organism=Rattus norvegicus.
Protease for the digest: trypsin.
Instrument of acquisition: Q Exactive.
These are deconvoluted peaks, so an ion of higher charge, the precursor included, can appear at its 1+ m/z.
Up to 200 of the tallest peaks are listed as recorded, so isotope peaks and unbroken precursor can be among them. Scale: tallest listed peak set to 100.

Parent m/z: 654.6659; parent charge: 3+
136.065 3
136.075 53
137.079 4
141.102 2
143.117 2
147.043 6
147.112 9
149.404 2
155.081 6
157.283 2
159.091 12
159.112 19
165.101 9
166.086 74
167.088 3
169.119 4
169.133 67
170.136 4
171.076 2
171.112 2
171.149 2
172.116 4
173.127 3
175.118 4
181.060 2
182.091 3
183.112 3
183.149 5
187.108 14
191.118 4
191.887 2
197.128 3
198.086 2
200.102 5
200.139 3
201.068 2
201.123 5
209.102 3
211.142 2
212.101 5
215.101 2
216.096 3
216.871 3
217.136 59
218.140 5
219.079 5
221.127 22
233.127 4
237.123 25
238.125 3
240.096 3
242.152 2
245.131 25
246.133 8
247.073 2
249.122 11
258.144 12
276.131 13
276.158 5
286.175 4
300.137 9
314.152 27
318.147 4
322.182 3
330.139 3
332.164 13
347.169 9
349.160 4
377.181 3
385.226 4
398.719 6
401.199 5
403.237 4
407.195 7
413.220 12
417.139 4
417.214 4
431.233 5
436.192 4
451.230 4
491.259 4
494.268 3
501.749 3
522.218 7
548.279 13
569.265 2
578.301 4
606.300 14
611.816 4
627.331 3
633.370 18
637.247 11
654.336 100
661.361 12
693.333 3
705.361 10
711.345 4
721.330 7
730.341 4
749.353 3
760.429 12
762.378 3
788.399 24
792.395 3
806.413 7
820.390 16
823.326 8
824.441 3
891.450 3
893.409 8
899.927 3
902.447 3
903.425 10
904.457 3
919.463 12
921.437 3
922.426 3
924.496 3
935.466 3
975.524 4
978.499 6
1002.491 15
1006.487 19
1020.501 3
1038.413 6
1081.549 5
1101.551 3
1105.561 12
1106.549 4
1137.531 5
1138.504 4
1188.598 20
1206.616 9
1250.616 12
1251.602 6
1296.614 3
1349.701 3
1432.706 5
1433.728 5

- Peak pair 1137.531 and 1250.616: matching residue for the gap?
  Subtraction gives 113.085, which matches the residue mass of leucine or isoleucine (L/I) (113.084).

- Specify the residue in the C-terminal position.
  Residue: phenylalanine (F).

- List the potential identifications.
  1. IMSVVDPNHSGLVTFQAF	0.99

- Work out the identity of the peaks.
  166.086 is y1, 167.088 is y1 iso1, 217.136 is a2, 218.140 is a2 iso1, 237.123 is y2, 238.125 is y2 iso1, 245.131 is b2, 246.133 is b2 iso1, 258.144 is internal-SGL, 286.175 is internal-SVV, 300.137 is internal-MSV-H2O, 314.152 is b3-H2O, 318.147 is internal-MSV, 332.164 is b3, 347.169 is y3-H2O, 349.160 is internal-PNH, 377.181 is internal-TFQ, 401.199 is internal-SVVD, 403.237 is a4, 413.220 is b4-H2O, 417.214 is internal-MSVV, 431.233 is b4, 436.192 is internal-PNHS, 569.265 is b11++, 606.300 is internal-PNHSGL, 1137.531 is b11, 1250.616 is b12

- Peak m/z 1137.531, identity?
  At m/z 1137.531: b11, corresponding to the first 11 residues (IMSVVDPNHSG), charge 1+.

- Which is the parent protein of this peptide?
  Alpha-actinin-4 (Actn4, Q9QXQ0), residues 814 to 831 (not unique: other genes encoding it, 3).

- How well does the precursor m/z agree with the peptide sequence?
  The calculated m/z is 654.6645, so the error is +2.1 ppm.